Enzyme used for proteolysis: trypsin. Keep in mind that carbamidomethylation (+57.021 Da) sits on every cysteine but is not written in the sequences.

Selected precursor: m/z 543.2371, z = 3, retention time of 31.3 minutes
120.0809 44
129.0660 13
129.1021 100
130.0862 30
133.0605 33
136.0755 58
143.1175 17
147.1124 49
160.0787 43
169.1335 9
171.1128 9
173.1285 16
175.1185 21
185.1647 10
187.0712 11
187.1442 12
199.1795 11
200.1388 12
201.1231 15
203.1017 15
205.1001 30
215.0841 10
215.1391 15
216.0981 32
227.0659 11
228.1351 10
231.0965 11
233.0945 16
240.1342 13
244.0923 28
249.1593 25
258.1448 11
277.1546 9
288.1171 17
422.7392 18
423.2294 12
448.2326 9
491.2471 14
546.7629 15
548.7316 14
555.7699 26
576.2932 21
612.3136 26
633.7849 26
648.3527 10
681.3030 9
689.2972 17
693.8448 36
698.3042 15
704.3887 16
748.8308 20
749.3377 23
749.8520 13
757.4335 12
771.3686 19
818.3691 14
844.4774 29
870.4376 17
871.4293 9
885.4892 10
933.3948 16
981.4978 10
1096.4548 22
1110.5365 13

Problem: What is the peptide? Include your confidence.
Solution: MTEGIYDHEEFEK [0.99]

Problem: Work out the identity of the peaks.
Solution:
- imm(F), 120.0809
- y1-H2O, 129.1021
- y1-NH3, 130.0862
- imm(Y), 136.0755
- y1, 147.1124
- a2, 205.1001
- b2-H2O, 215.0841
- b2, 233.0945
- y2-H2O, 258.1448
- internal-TEG, 288.1171
- y8(2+), 548.7316
- y10(2+), 633.7849
- y5, 681.3030
- y11-H2O(2+), 689.2972
- y11(2+), 698.3042
- y12(2+), 748.8308
- y12(2+) M+1, 749.3377
- y6, 818.3691
- y7, 933.3948
- y8, 1096.4548

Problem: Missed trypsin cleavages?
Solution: No missed cleavages.

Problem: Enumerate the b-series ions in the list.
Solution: b2.

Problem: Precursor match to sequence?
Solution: theoretical_mz=543.2363; error=+1.4 ppm.